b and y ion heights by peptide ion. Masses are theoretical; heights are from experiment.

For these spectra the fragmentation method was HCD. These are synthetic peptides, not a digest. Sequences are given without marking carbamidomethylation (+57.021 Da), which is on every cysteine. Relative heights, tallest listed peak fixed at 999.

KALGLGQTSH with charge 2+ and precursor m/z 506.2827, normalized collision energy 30
156.08 999 y1
200.14 238 b2
243.11 340 y2
313.22 217 b3
344.16 276 y3
370.24 59 b4
406.72 60 y8++
472.22 42 y4
483.33 144 b5
529.24 601 y5
642.32 180 y6
668.41 85 b7
699.34 919 y7
769.46 105 b8
812.43 996 y8
856.49 262 b9
883.46 754 y9

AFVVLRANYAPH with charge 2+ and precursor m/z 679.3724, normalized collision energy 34
156.08 601 y1
219.11 252 b2
253.13 999 y2
318.18 148 b3
324.17 51 y3
417.25 49 b4
436.26 29 b8++
471.25 5 y8++
487.23 12 y4
517.79 33 b9++
520.79 13 y9++
530.33 17 b5
570.32 33 y10++
601.27 7 y5
643.85 17 y11++
672.31 15 y6
686.43 55 b6
757.47 23 b7
828.41 37 y7
871.51 169 b8
941.50 83 y8
1034.58 255 b9
1040.56 108 y9
1105.62 740 b10
1139.63 71 y10
1202.67 14 b11

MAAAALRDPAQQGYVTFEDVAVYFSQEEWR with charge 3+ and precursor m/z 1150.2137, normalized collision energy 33
175.12 317 y1
203.08 143 b2
274.12 211 b3
345.16 117 b4
361.20 439 y2
416.20 68 b5
490.24 190 y3
491.22 43 y7++
529.28 27 b6
548.78 32 b11++
612.81 112 b12++
619.28 150 y4
641.32 387 b13++
685.38 187 b7
722.85 133 b14++
747.34 181 y5
772.39 98 b15++
800.41 408 b8
822.91 105 b16++
834.37 483 y6
896.45 39 b17++
897.46 43 b9
968.50 234 b10
981.44 638 y7
1018.48 44 b19++
1096.56 368 b11
1144.51 999 y8
1224.62 206 b12
1243.57 531 y9
1281.64 176 b13
1314.61 668 y10
1413.68 144 y11
1444.70 210 b14
1528.71 169 y12
1543.77 239 b15
1644.82 74 b16
1657.75 109 y13
1905.87 71 y15

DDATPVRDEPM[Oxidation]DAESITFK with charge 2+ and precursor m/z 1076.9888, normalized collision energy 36
147.11 695 y1
231.06 344 b2
294.18 999 y2
302.10 671 b3
395.23 984 y3
403.15 469 b4
508.31 201 y4
595.34 356 y5
622.27 67 b11++
724.39 66 y6
755.37 79 b7
795.42 280 y7
870.40 257 b8
961.96 60 y17++
999.44 847 b9
1243.53 169 b11
1358.55 194 b12
1558.63 71 b14

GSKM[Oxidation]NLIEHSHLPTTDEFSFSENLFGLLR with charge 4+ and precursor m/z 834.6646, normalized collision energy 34
175.12 302 y1
273.16 46 b3
288.20 169 y2
401.29 90 y3
458.31 602 y4
534.23 24 b5
593.29 181 b16+++
605.38 999 y5
625.80 98 b11++
636.30 157 b17+++
647.32 58 b6
682.34 260 b12++
685.33 32 b18+++
714.34 39 b19+++
718.46 258 y6
781.39 64 b14++
792.37 28 b21+++
816.40 29 y21+++
831.92 42 b15++
832.50 441 y7
889.43 236 b16++
889.44 236 b8
911.09 31 b24+++
953.95 345 b17++
961.55 245 y8
1027.49 149 b18++
1048.58 442 y9
1071.00 111 b19++
1195.65 182 y10
1250.59 33 b11
1252.57 33 b22++
1282.68 177 y11
1363.68 122 b12

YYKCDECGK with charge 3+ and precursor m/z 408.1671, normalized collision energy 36
147.11 327 y1
204.13 407 y2
364.16 644 y3
448.68 237 y7++
493.21 273 y4
608.23 302 y5
768.27 999 y6
896.36 115 y7

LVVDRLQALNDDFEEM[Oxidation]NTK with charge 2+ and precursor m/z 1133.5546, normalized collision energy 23
248.16 76 y2
362.20 64 y3
509.24 369 y4
638.28 376 y5
767.32 83 y6
824.50 306 b7
895.54 89 b8
914.39 779 y7
920.43 999 y15++
1008.62 290 b9
1029.42 842 y8
1060.50 360 b18++
1122.66 253 b10
1237.69 493 b11
1258.49 110 y10
1352.72 578 b12

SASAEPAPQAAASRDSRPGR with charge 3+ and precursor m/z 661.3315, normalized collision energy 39
159.08 943 b2
165.10 56 y3++
175.12 473 y1
246.11 323 b3
286.67 317 y5++
317.15 90 b4
329.19 232 y3
446.19 77 b5
572.33 272 y5
684.86 343 y13++
687.35 105 y6
720.38 158 y14++
768.90 999 y15++
833.42 115 y16++
868.94 64 y17++
904.44 62 b19++
912.46 62 y18++

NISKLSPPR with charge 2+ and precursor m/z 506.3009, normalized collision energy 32
175.12 43 y1
228.13 291 b2
272.17 21 y2
315.17 81 b3
349.22 71 y6++
369.22 225 y3
392.74 309 y7++
443.26 22 b4
449.28 72 y8++
456.26 481 y4
556.35 63 b5
569.34 602 y5
643.38 42 b6
697.44 218 y6
784.47 999 y7
897.55 9 y8

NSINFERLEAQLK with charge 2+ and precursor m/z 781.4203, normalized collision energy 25
147.11 840 y1
202.08 512 b2
260.20 843 y2
388.26 417 y3
459.29 999 y4
651.83 925 b11++
680.88 394 y11++
708.37 587 b12++
724.40 634 y12++
1103.55 696 b9
1174.59 504 b10
1247.67 506 y10
1302.64 894 b11
1415.73 673 b12